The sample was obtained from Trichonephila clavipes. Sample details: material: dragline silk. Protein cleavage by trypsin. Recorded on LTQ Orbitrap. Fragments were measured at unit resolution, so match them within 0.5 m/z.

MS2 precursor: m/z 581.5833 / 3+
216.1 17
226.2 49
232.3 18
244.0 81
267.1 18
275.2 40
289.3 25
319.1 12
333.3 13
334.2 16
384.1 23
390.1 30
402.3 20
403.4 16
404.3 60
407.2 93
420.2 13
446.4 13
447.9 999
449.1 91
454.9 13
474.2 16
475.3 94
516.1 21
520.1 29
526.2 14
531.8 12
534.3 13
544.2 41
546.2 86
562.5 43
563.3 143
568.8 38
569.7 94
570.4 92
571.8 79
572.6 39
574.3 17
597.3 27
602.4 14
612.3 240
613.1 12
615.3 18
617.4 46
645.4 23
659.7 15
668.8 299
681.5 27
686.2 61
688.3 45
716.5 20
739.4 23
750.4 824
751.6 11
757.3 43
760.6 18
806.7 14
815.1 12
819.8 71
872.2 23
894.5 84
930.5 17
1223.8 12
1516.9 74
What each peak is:
226.2,b2-H2O
244.0,b2
275.2,y2
407.2,b3
516.1,y9-H2O^2+
520.1,b4
562.5,y5
568.8,y10^2+
612.3,y11^2+
668.8,y12^2+
750.4,y13^2+
Putative IDs: {"NEYISSNEEDGN(deam)DKK": 0.85, "NEYISSN(deam)EEDGNDKK": 0.10}
Same sequence; the site is what is uncertain.
Monoisotopic mass: 1741.7279 Da | Precursor error: +0.1 ppm | Matched intensity: 38% | Species: Trichonephila clavipes | Precursor neutral mass: 1741.728 Da | Stretches of unproven order: N1-E2, S6-D10, G11-D13